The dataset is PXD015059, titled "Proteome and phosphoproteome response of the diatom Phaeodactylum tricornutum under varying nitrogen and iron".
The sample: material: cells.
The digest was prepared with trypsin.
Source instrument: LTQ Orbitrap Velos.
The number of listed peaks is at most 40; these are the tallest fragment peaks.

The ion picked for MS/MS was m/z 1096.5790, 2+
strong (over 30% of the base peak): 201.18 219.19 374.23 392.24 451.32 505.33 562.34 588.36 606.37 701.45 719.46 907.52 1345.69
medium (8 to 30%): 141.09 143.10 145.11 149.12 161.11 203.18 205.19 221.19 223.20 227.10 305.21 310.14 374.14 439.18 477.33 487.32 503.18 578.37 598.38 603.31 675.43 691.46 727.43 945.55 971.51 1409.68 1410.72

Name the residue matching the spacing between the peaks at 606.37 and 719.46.
gap=113.09; residue=leucine or isoleucine (L/I); residue mass=113.08

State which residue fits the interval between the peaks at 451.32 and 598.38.
Gap: 147.06 | Match: phenylalanine (F) | Residue mass: 147.07

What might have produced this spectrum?
[iTRAQ8plex]-SLTLPEM[Oxidation]EPM[Oxidation]EFK[iTRAQ8plex]
Assignment confidence: 0.99
Runners-up: none found

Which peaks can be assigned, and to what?
606.37 [b3] | 392.24 [b1] | 588.36 [b3-H2O] | 719.46 [b4] | 505.33 [b2] | 907.52 [y5-CH4SO] | 451.32 [y1] | 701.45 [b4-H2O] | 374.14 [internal-PEM[Oxidation]] | 477.33 [a2] | 691.46 [a4] | 598.38 [y2] | 578.37 [a3] | 305.21 [tag ion] | 503.18 [internal-PEM[Oxidation]E] | 487.32 [b2-H2O] | 945.55 [b6] | 1409.68 [y9-CH4SO] | 727.43 [y3] | 971.51 [y5] | 227.10 [internal-PE]

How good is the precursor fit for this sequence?
The computed m/z is 1096.5756; the error is therefore +3.1 ppm.

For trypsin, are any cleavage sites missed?
None present.

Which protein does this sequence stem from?
NADP-dependent oxidoreductase domain-containing protein (PTTT1_LOCUS1387, A0A8J9S1F0), residues 329 to 341.